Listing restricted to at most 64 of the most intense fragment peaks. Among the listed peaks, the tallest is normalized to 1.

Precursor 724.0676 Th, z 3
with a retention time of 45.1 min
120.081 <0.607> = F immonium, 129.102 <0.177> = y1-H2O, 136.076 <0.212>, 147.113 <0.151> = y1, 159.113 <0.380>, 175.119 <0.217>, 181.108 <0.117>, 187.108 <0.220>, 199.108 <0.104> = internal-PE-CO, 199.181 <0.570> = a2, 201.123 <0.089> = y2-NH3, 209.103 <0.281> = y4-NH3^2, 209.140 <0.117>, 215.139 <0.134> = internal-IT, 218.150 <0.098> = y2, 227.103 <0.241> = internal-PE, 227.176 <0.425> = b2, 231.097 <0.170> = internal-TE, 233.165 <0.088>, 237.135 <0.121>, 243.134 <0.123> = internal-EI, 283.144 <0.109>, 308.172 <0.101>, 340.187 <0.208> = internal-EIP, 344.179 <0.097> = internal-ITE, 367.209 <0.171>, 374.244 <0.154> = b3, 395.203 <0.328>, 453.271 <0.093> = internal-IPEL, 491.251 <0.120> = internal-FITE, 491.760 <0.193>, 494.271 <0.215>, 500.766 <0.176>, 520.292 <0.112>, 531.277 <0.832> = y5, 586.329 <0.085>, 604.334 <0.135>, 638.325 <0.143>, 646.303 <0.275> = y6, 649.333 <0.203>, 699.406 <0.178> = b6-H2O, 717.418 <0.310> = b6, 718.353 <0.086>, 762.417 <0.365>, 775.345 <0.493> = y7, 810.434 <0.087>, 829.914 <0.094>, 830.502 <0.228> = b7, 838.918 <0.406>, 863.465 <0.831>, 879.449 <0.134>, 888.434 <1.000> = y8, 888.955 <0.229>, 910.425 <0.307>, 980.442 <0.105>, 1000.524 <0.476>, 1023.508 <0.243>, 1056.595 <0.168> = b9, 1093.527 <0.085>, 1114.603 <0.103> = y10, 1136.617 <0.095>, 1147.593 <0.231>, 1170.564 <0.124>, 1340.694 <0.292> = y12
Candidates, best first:
* LLFITEIPELILEDPSEAK (99%)
Error: -0.5 ppm
Cleavages seen: 11 of 18
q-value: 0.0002
Source protein: Nonsense-mediated mRNA decay factor SMG7 (SMG7, Q92540)
Position in protein: 483-501
Organism: Homo sapiens
Precursor neutral mass: 2169.181 Da
Order not shown by the fragments: I4-E6, P8-E9, P15-E17
Probably co-isolated: SVAHVTEADLFHTIETLMR (3+), giving y1 175.119, b2 187.108, b4 395.203, b5 494.271, y4 520.292, y5 649.333, y6 762.417, y7 863.465, b9 910.425, y8 1000.524, b10 1023.508, y9 1147.593

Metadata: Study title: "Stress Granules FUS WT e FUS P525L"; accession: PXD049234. The sample analysed here came from Homo sapiens. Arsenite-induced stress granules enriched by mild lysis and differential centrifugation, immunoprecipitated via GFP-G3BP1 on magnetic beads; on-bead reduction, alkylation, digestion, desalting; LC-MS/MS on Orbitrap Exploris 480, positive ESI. Experimental condition: material: stress granule immunoprecipitate; genotype: FUS P525L; treatment: anti-GFP pull-down (GFP-G3BP1); stress: sodium arsenite 0.5 mM. The protein sample was treated with trypsin for digestion. Measured on Orbitrap Exploris 480 (HCD).